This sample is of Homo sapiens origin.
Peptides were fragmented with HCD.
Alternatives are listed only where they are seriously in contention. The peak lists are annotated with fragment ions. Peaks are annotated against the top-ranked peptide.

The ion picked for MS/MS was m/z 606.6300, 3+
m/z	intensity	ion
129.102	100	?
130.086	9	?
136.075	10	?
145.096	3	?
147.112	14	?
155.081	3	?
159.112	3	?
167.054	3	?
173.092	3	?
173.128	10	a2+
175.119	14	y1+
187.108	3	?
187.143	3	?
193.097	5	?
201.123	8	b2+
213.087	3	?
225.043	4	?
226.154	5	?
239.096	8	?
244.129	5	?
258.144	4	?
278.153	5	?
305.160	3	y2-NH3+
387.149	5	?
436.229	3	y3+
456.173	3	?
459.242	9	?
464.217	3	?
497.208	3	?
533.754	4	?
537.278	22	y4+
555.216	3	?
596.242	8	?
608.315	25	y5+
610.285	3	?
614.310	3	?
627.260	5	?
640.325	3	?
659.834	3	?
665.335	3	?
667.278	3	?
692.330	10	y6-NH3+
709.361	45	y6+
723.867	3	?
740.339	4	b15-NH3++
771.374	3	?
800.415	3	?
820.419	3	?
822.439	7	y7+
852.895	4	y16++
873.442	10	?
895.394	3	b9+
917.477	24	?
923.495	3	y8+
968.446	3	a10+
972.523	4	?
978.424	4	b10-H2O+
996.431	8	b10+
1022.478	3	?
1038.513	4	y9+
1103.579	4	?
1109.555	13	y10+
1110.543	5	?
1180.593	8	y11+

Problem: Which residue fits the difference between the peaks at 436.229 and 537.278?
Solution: Peak-to-peak difference 101.049; matches threonine (T), residue mass 101.048.

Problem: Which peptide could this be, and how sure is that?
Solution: ISENGHAADTLTATNFR
Confidence in the match: 99%

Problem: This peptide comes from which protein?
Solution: Latent-transforming growth factor beta-binding protein 1 (LTBP1, Q14766), residues 383 to 399.

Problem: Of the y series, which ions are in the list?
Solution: y1, y3, y4, y5, y6, y7, y8, y9, y10, y11 and y16.